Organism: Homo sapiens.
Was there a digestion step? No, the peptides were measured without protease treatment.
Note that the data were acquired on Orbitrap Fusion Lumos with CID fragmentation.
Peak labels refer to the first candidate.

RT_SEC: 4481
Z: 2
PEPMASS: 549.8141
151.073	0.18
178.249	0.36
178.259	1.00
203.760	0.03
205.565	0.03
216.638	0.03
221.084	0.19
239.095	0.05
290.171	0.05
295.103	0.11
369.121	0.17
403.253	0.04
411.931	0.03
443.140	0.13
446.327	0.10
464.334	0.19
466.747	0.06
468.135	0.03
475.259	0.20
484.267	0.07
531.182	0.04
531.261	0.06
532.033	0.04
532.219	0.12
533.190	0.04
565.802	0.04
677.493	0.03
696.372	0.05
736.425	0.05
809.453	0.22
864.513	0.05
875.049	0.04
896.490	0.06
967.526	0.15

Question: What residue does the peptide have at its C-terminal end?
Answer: Leucine or isoleucine, written L/I.

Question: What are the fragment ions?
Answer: 290.171 = y3, 403.253 = y4, 475.259 = b9-H2O 2+, 484.267 = b9 2+, 696.372 = b6, 736.425 = y7, 809.453 = b7, 864.513 = y8, 896.490 = b8, 967.526 = b9

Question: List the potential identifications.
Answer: SFKVSFLSAL - confident

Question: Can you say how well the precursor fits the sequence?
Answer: A theoretical m/z of 549.8133 puts the error at +1.4 ppm.

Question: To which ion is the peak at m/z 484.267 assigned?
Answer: m/z 484.267 is assigned as b9 2+, that is, the first 9 residues (SFKVSFLSA), charge 2+.

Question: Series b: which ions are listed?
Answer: b6, b7, b8 and b9.

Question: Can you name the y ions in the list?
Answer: y3, y4, y7 and y8.